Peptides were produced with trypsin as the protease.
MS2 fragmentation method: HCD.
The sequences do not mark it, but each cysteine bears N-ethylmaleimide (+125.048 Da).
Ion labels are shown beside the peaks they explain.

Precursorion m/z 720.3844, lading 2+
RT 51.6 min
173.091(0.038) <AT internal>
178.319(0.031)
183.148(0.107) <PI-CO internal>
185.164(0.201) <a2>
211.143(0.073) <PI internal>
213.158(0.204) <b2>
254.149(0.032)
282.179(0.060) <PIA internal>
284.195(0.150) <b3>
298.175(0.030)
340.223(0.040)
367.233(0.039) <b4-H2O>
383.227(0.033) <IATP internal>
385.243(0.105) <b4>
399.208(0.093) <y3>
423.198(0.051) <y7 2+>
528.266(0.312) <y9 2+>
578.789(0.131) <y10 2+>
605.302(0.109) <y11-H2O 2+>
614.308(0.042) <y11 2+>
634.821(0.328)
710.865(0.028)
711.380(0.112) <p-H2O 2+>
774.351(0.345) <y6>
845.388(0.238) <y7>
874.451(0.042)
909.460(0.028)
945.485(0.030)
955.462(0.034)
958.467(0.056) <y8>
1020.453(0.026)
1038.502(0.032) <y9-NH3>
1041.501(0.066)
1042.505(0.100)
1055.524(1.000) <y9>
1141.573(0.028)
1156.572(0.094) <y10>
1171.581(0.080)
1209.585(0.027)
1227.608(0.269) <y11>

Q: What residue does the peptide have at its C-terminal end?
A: R, that is, arginine.

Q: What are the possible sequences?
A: VIATPIAPYDHSR [0.99]